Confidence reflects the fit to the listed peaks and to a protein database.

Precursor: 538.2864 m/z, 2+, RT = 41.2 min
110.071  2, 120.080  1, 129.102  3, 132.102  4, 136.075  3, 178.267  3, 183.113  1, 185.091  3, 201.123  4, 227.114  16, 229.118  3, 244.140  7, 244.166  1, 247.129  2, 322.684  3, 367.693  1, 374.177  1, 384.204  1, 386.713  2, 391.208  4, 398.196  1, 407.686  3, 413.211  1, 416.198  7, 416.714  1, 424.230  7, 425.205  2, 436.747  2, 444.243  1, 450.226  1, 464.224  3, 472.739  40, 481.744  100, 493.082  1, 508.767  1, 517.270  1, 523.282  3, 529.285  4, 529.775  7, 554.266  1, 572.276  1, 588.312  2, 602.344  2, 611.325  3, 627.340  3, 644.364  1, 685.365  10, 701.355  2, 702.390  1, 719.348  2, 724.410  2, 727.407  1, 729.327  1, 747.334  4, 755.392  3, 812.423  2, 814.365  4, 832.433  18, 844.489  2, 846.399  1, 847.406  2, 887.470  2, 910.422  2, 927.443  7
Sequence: SRFPRQGDL 0.99
Modifications: none | Calculated monoisotopic mass: 1074.5570 Da | Mass error: +1.1 ppm | Intensity explained: 44% | Backbone bonds with an ion: 7 of 8 | Protein match: Zinc finger protein 234 (ZNF234, Q14588)
Fragment ions:
120.080  F immonium
132.102  y1
227.114  b2-NH3
229.118  y2-H2O
244.140  b2
247.129  y2
322.684  b5 2+
374.177  b3-NH3
386.713  b6 2+
391.208  b3
416.714  y7 2+
464.224  b8-NH3 2+
472.739  b8 2+
529.285  precursor-H2O 2+
529.775  precursor-NH3 2+
554.266  PRQGD internal
588.312  y5
627.340  b5-NH3
644.364  b5
685.365  y6
755.392  b6-NH3
812.423  b7-NH3
832.433  y7
927.443  b8-NH3

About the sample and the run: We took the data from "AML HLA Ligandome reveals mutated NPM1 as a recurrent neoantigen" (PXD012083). Sample species: Homo sapiens. Experimental condition: clinical group: acute myeloid leukemia; extract: HLA-bound peptides (immunoprecipitation). No enzymatic digestion preceded the measurement of these peptides. Fragmentation mode: HCD.